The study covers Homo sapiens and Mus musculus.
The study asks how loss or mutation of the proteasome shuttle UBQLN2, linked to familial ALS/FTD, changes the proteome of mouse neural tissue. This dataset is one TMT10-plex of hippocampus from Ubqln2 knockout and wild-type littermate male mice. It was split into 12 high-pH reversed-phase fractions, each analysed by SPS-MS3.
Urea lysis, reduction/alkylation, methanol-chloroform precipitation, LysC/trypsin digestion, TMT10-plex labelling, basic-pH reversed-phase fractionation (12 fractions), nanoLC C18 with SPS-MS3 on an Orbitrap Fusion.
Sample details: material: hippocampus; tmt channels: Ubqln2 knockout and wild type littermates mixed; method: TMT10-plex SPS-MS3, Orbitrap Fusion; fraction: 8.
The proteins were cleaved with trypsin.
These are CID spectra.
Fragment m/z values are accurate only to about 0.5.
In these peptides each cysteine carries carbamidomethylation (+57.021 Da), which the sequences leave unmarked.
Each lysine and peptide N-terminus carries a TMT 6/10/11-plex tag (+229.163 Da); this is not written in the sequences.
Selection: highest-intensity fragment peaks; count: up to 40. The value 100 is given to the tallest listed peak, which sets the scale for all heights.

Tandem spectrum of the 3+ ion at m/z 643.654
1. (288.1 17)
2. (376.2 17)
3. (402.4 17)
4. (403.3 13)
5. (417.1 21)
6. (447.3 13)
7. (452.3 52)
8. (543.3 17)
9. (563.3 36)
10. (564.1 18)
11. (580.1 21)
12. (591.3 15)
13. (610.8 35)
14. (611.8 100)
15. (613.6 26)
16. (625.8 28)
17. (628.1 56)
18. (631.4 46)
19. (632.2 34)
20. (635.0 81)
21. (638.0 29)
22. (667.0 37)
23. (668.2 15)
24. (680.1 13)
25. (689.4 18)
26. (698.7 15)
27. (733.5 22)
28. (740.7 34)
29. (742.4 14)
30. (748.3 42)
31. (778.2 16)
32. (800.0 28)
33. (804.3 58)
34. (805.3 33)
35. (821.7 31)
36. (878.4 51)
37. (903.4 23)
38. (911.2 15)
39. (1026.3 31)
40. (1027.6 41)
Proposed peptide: VFDGGVVDDESYEIR
How sure: 99%
Modifications: only the fixed ones
Monoisotopic mass: 1927.9366 Da
Intensity explained: 38%
Cleavages seen: 9 of 14
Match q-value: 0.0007
Order not shown by the fragments: V1-D3, G4-V6, D9-E10
Annotation:
1. (288.1 17) <y2>
2. (376.2 17) <n/a>
3. (402.4 17) <n/a>
4. (403.3 13) <n/a>
5. (417.1 21) <y3>
6. (447.3 13) <n/a>
7. (452.3 52) <b7++>
8. (543.3 17) <n/a>
9. (563.3 36) <a3 or y9++>
10. (564.1 18) <n/a>
11. (580.1 21) <y4>
12. (591.3 15) <b3>
13. (610.8 35) <n/a>
14. (611.8 100) <n/a>
15. (613.6 26) <n/a>
16. (625.8 28) <n/a>
17. (628.1 56) <n/a>
18. (631.4 46) <b10++>
19. (632.2 34) <n/a>
20. (635.0 81) <n/a>
21. (638.0 29) <n/a>
22. (667.0 37) <n/a>
23. (668.2 15) <n/a>
24. (680.1 13) <n/a>
25. (689.4 18) <n/a>
26. (698.7 15) <n/a>
27. (733.5 22) <n/a>
28. (740.7 34) <n/a>
29. (742.4 14) <n/a>
30. (748.3 42) <n/a>
31. (778.2 16) <y6-H2O>
32. (800.0 28) <n/a>
33. (804.3 58) <b6>
34. (805.3 33) <b6 isotope>
35. (821.7 31) <b13++>
36. (878.4 51) <b14++>
37. (903.4 23) <b7>
38. (911.2 15) <y7>
39. (1026.3 31) <y8>
40. (1027.6 41) <n/a>